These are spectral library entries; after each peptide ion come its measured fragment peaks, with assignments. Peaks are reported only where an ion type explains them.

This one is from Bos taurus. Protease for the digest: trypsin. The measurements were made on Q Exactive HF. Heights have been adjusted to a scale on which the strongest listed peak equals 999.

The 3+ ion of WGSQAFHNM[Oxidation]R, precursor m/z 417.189
101.071  418 "imm Q"
110.071  324 "imm H"
120.081  390 "imm F"
159.092  999 "imm W"
175.119  368 "y1"
255.108  86 "GSQ-18 internal"
255.132  116 "y4-64(2+)"
258.154  65 "y2-64"
273.119  166 "GSQ internal"
287.133  209 "y4(2+)"
344.157  116 "GSQA internal"
372.199  321 "y3-64"
396.183  117 "y6(2+)"
411.513  248 "prec-17(3+)"
436.196  227 "y3"
451.702  182 "y7-17(2+)"
471.729  117 "y8-64(2+)"
500.241  365 "y9-64(2+)"
503.730  82 "y8(2+)"
509.257  450 "y4-64"
513.209  157 "b5-17"
532.239  309 "y9(2+)"
573.254  275 "y4"
656.326  301 "y5-64"
720.321  229 "y5"
727.360  212 "y6-64"
791.359  106 "y6"
Probability correct: 0.99

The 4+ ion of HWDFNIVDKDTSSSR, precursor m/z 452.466
175.119  108 "y1"
244.129  273 "DK internal"
296.150  178 "a2"
324.146  307 "b2"
349.183  353 "y3"
390.696  380 "y7(2+)"
421.161  219 "b3-18"
436.216  215 "y4"
439.176  466 "b3"
448.210  525 "y8(2+)"
497.741  573 "y9(2+)"
537.265  671 "y5"
554.285  151 "y10(2+)"
586.241  429 "b4"
634.282  151 "y6-18"
652.292  999 "y6"
700.282  723 "b5"
780.388  170 "y7"
796.354  137 "b6-17"
895.405  276 "y8"
Probability correct: 0.99